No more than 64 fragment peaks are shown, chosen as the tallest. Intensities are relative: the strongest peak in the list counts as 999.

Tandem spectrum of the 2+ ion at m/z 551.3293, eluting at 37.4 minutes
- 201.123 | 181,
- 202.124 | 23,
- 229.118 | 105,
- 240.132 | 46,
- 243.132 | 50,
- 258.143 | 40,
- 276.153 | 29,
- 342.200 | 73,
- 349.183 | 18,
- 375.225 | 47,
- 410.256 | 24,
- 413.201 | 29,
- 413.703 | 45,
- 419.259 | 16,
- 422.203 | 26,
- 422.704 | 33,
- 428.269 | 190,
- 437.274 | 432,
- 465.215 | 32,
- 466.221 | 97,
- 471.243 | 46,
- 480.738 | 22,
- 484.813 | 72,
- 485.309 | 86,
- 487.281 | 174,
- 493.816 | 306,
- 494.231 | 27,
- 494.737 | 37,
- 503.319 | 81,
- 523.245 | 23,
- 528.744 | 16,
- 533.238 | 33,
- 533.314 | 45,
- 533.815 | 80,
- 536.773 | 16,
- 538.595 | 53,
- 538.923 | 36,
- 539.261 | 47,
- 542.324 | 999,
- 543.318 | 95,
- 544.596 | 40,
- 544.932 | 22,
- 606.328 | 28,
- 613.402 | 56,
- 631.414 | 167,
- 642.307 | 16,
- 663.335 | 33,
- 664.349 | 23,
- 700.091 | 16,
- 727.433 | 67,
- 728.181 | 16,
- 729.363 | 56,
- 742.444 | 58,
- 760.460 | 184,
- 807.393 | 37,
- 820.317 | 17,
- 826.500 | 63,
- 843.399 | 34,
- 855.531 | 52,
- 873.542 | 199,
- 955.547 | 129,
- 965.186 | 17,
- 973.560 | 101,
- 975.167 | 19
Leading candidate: DILEKKVEK
Probability correct: 0.99
Molecular formula: C49H88N12O16 | Calculated monoisotopic mass: 1100.6441 Da | Explained intensity: 70% | Backbone bonds with an ion: 8 of 8 | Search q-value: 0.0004 | From protein: Heat shock protein HSP 90-alpha (HSP90AA1, P07900) | Residues: 577-585 | Taxon: Homo sapiens | Residues the ladder does not order: none
Matched peaks: 201.123 is a2, 229.118 is b2, 243.132 is internal LE, 258.143 is y2-H2O, 276.153 is y2, 342.200 is b3, 375.225 is y3, 428.269 is y7-H2O^2, 437.274 is y7^2, 471.243 is b4, 484.813 is y8-H2O^2, 485.309 is y4-H2O, 493.816 is y8^2, 503.319 is y4, 542.324 is p-H2O^2, 613.402 is y5-H2O, 631.414 is y5, 727.433 is b6, 742.444 is y6-H2O, 760.460 is y6, 826.500 is b7, 855.531 is y7-H2O, 873.542 is y7, 955.547 is b8

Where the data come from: The sample analysed here came from Homo sapiens. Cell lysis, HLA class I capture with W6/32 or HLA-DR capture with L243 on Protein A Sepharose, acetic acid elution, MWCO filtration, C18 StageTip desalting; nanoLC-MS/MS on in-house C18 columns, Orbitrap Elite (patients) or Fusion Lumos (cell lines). Sample conditions: material: peripheral blood mononuclear cells; clinical group: acute myeloid leukemia; extract: HLA-bound peptides (immunoprecipitation). Measurement was carried out with no protease digestion. MS2 fragmentation method: CID.